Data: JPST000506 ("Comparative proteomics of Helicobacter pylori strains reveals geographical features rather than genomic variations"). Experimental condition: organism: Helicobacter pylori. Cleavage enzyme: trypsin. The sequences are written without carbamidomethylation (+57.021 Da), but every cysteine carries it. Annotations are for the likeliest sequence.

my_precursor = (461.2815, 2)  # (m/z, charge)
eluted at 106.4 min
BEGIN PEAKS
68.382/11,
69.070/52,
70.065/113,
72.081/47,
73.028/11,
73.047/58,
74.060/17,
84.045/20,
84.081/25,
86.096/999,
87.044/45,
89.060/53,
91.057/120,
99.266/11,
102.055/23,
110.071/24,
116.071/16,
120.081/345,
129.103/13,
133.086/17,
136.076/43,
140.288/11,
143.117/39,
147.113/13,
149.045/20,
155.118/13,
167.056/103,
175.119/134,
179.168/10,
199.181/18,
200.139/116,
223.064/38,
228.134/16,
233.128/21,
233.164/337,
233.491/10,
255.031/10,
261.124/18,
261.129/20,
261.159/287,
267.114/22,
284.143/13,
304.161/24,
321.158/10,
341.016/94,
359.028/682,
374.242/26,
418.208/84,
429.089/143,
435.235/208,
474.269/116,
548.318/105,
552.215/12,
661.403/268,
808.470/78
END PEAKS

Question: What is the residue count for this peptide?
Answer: The peptide has 7 residues.

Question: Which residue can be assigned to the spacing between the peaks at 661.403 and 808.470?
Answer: Observed difference: 147.067. Matching residue: phenylalanine (F). Residue mass: 147.068.

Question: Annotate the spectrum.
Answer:
imm. P: 70.065
imm. L/I: 86.096
imm. F: 120.081
imm. Y: 136.076
y1: 175.119
int. PY-CO: 233.128
a2: 233.164
int. PY: 261.124
b2: 261.159
y2-NH3: 321.158
b3: 374.242
y3-NH3: 418.208
y3: 435.235
y4: 548.318
y5: 661.403
y6: 808.470

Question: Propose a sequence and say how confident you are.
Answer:
1) IFLIPYR 98%

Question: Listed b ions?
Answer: b2 and b3.

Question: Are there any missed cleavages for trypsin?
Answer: Zero.

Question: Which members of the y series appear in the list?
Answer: y1, y3, y4, y5 and y6.